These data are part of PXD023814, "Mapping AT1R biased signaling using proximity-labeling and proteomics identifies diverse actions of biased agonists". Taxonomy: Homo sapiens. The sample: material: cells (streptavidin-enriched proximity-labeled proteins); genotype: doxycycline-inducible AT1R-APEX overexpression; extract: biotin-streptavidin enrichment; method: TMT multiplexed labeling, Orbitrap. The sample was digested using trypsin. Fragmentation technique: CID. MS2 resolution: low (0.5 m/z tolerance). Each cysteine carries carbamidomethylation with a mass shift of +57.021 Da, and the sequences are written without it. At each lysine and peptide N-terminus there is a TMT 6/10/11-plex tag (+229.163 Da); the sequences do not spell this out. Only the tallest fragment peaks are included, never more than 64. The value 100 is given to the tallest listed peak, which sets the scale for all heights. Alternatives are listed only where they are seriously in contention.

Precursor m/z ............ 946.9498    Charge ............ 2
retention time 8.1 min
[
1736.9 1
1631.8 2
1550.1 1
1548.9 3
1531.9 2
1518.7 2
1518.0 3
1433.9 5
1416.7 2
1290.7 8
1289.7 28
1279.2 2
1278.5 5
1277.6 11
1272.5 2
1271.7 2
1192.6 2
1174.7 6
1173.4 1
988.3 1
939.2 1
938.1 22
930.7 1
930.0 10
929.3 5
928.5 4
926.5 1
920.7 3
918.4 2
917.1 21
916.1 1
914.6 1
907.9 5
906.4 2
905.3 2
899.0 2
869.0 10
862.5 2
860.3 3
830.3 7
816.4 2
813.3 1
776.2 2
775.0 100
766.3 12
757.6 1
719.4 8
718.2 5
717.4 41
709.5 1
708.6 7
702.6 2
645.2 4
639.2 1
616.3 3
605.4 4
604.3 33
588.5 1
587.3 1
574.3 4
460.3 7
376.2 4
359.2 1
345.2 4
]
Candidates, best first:
1. DDRPFQGEDVENSR - 99%
Theoretical neutral mass: 1891.8863 Da; Mass error: -0.7 ppm; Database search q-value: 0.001; From protein: Afadin (AFDN, P55196); Position in protein: 184-197; Neutral mass: 1891.885 Da; Residues the ladder does not order: P4-E8, V10-E11, S13-R14
Peaks accounted for:
m/z 376.2: y3
m/z 604.3: y5
m/z 719.4: y6
m/z 1277.6: y11
m/z 1433.9: y12
m/z 717.4: y12²⁺
m/z 1548.9: y13
m/z 775.0: y13²⁺
m/z 345.2: b1
m/z 460.3: b2
m/z 616.3: b3
m/z 1174.7: b8
m/z 1289.7: b9
m/z 1518.0: b11
m/z 816.4: b12²⁺
m/z 830.3: y7-H2O
m/z 708.6: y12-H2O²⁺
m/z 766.3: y13-H2O²⁺ or y13-NH3²⁺
m/z 938.1: prec-H2O²⁺
m/z 605.4: y5 isotope
m/z 1278.5: y11 isotope
m/z 1290.7: b9 isotope
m/z 1550.1: y13 isotope